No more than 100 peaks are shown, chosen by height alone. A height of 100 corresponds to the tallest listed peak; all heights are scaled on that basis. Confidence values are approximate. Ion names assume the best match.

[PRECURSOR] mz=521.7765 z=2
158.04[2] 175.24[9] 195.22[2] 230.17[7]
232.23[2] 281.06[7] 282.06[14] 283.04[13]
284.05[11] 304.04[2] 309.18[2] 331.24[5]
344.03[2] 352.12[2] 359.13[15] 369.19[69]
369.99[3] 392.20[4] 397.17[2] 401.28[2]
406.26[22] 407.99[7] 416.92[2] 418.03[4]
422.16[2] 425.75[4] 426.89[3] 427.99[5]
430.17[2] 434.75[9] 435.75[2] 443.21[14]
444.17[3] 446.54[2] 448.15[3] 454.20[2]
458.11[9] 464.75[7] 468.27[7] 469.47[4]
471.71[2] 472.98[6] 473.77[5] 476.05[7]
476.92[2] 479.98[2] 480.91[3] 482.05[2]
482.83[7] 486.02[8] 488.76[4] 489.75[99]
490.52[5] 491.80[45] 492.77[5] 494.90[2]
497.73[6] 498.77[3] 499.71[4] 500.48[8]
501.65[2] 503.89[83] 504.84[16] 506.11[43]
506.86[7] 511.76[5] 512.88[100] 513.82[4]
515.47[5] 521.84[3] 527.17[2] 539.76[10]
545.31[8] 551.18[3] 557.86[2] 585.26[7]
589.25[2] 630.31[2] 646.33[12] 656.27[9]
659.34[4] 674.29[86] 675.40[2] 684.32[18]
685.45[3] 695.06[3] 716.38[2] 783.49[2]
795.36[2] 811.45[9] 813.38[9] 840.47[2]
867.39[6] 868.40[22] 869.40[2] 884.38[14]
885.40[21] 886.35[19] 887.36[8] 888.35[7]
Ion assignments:
ion	m/z
y_1	175.24
y_2	232.23
y_3	369.19
y_5	585.26
y_6	684.32
b_1	359.13
b_2	458.11
b_3	545.31
b_4	674.29
b_5	811.45
b_5 2+	406.26
b_6	868.40
b_6 2+	434.75
y_1-NH3	158.04
b_4-H2O	656.27
a_1	331.24
a_2	430.17
a_4	646.33
precursor-H2O 2+	512.88
b_4 iso1	675.40
y_6 iso1	685.45
b_6 iso1	869.40
Proposed peptide: (tmt)-EVSEHGR
Confidence in the match: 0.98
Next best: nothing close
Modified residues: a TMT 6/10/11-plex tag on the N-terminus; Error: -2.1 ppm; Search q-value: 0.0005; Measured neutral mass: 1041.538 Da

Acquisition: The sample was prepared from Rattus norvegicus. Sample conditions: strain: Han Wistar (RjHan:WI); time: 12 weeks on diet; diet: CDAA and CSAA animals mixed in one TMT plex. enzyme=trypsin. Instrument: Orbitrap Fusion Lumos; fragmentation: CID. Expect fragment mass errors of up to 0.5 m/z.